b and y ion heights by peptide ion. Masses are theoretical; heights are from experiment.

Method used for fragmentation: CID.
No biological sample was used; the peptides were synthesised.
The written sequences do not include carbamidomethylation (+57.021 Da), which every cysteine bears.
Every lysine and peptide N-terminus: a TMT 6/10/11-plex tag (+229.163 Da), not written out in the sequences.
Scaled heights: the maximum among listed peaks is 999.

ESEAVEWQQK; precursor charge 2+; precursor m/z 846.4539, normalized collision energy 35
359.213	290	b1
376.276	460	y1
446.245	210	b2
474.261	60	y5 2+
504.334	450	y2
523.795	30	y6 2+
559.314	10	y7 2+
575.287	599	b3
623.835	30	y8 2+
632.393	440	y3
646.325	739	b4
745.393	959	b5
818.472	989	y4
874.436	999	b6
947.515	749	y5
1046.583	579	y6
1060.515	350	b7
1117.620	599	y7
1188.573	390	b8
1246.663	160	y8
1316.632	230	b9
1333.695	360	y9

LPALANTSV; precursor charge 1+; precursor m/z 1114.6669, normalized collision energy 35
343.254	170	b1
420.209	10	y4
440.307	40	b2
491.246	10	y5
511.344	220	b3
604.330	20	y6
624.428	480	b4
695.465	500	b5
772.420	999	y8
809.508	470	b6
910.556	579	b7
997.588	460	b8

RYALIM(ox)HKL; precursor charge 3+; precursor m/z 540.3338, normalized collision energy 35
193.639	10	b1 2+
275.171	10	b2 2+
310.690	20	b3 2+
313.713	120	y3 2+
367.232	90	b4 2+
386.271	40	b1
387.231	60	y4 2+
423.774	250	b5 2+
443.773	60	y5 2+
489.360	330	y2
497.291	999	b6 2+
500.315	40	y6 2+
565.821	110	b7 2+
617.365	10	y8 2+
620.372	20	b3
626.419	320	y3
733.456	190	b4
744.450	20	b8 2+
773.454	50	y4
846.540	130	b5
886.538	10	y5
993.575	40	b6

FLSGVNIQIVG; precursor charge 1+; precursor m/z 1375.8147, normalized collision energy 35
490.323	50	b2
577.355	60	b3
634.376	110	b4
733.445	220	b5
847.488	420	b6
960.572	549	b7
999.583	10	y10
1088.630	789	b8
1201.714	999	b9
1300.783	979	b10

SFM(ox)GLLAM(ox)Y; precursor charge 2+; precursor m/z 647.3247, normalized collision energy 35
329.117	444	y2
400.154	388	y3
464.271	777	b2
513.238	333	y4
611.306	999	b3
626.322	111	y5
683.343	666	y6
781.412	500	b5
830.379	444	y7
894.496	832	b6
965.533	777	b7
1112.568	55	b8

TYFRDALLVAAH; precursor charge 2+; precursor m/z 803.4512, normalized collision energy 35
298.151	30	y3
397.219	40	y4
494.281	30	b2
510.303	30	y5
548.803	30	b7 2+
556.814	10	y10 2+
605.345	160	b8 2+
623.388	30	y6
638.346	20	y11 2+
641.350	20	b3
654.879	310	b9 2+
690.398	649	b10 2+
694.425	140	y7
725.916	999	b11 2+
912.478	170	b5
965.553	20	y9
983.515	20	b6
1096.599	60	b7
1112.621	10	y10
1209.683	90	b8
1275.684	30	y11
1308.751	180	b9
1379.788	130	b10
1450.826	440	b11